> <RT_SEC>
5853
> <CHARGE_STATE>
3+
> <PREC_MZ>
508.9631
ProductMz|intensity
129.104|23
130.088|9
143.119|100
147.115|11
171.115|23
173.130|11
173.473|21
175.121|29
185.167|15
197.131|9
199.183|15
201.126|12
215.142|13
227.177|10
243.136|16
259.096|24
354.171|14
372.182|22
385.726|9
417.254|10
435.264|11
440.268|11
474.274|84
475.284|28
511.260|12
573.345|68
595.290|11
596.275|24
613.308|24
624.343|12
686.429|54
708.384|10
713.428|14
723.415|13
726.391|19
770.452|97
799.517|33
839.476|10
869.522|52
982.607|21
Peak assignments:
| m/z | ion |
|---|---|
| 175.121 | y(1) |
| 417.254 | y(3) |
| 474.274 | y(4) |
| 573.345 | y(5) |
| 686.429 | y(6) |
| 799.517 | y(7) |
| 613.308 | b(6) |
| 726.391 | b(7) |
| 839.476 | b(8) |
| 595.290 | b(6)-H2O |
| 596.275 | b(6)-NH3 |
| 708.384 | b(7)-H2O |
Best match: QEGVQALILVGLER
Posterior probability: 0.90
Chemical formula: C67H117N19O21
Calculated monoisotopic mass: 1523.8671 Da
Explained intensity: 37%
Bonds covered: 7 of 13
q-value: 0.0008
Order not shown by the fragments: Q1-A6, L12-E13

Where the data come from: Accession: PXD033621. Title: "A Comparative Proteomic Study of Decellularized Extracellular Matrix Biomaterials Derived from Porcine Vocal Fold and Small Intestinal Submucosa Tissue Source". Sampled organism(s): Sus scrofa. Experimental condition: material: small intestinal submucosa; treatment: decellularized (commercial). Protein digestion was performed with trypsin. Instrument: Orbitrap Fusion.